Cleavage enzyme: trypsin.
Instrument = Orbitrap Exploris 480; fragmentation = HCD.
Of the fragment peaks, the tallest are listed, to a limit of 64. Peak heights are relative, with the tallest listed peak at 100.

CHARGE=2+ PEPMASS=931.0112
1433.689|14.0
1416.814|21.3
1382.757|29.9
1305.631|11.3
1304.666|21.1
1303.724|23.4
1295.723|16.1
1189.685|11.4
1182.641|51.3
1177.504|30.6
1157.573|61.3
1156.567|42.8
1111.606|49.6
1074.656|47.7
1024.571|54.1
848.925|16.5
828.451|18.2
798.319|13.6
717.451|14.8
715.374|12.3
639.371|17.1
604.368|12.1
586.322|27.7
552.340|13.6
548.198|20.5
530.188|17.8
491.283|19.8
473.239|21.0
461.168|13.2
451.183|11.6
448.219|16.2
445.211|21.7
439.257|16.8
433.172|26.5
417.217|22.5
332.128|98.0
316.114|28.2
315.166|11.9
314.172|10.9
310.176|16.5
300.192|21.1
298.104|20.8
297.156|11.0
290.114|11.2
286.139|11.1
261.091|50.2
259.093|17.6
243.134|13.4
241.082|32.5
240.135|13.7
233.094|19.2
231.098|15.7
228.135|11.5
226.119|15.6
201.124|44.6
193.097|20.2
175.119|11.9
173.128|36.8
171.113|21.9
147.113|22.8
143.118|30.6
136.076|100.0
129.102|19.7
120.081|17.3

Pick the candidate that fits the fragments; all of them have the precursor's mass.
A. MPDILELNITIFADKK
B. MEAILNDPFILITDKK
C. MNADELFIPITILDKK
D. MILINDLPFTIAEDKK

B: MEAILNDPFILITDKK. The number of matched b and y ions is 1 for A, 11 for B, 2 for C and 1 for D.

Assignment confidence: 99%
Peak labels: 332.128 -> b3, 261.091 -> b2, 1074.656 -> y9, 1303.724 -> y11, 147.113 -> y1, 417.217 -> a4, 445.211 -> b4, 1416.814 -> y12, 491.283 -> y4, 129.102 -> y1-H2O, 233.094 -> a2, 120.081 -> immonium F, 717.451 -> y6, 604.368 -> y5, 1189.685 -> y10, 314.172 -> int. EAI
Probably co-isolated: EEGYSLASPVLELYYK, 2+, precursor 930.97. Ions: 259.093 -> b2, 310.176 -> y2, 316.114 -> b3, 473.239 -> y3, 586.322 -> y4, 828.451 -> y6, 1024.571 -> y8, 1111.606 -> y9, 1182.641 -> y10, 1295.723 -> y11, 1382.757 -> y12